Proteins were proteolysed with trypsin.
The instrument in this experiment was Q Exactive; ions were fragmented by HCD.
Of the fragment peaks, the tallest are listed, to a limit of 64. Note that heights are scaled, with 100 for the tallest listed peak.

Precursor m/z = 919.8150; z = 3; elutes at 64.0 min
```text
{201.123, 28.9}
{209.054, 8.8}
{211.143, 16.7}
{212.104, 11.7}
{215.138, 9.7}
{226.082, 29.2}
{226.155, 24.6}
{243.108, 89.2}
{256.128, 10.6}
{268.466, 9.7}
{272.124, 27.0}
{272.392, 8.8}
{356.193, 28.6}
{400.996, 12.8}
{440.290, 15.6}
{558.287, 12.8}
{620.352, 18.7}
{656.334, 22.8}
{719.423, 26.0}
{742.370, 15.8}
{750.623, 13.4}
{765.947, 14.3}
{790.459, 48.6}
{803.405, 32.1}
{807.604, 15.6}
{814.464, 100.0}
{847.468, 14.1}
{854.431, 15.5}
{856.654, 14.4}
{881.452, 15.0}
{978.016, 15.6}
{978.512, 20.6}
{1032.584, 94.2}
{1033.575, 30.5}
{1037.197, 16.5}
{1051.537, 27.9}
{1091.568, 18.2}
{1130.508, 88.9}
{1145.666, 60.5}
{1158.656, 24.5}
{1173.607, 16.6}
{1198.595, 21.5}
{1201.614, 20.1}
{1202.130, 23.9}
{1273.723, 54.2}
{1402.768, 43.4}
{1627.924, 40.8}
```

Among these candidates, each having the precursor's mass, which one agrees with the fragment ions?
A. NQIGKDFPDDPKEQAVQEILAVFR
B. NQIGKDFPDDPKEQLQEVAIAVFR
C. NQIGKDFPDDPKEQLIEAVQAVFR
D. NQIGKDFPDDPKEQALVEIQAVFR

NQIGKDFPDDPKEQLIEAVQAVFR, labeled C.

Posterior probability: 99%
Interpreted peaks: 620.352 y5, 719.423 y6, 790.459 y7, 1032.584 y9, 1145.666 y10, 1273.723 y11, 1402.768 y12, 765.947 y13^2+, 1627.924 y14, 814.464 y14^2+, 978.016 y17^2+, 1051.537 y18^2+, 1201.614 y21^2+, 243.108 b2, 356.193 b3, 656.334 b6, 803.405 b7, 1130.508 b10, 226.082 b2-NH3, 854.431 b15-H2O^2+, 226.155 int PK, 978.512 y17^2+ iso1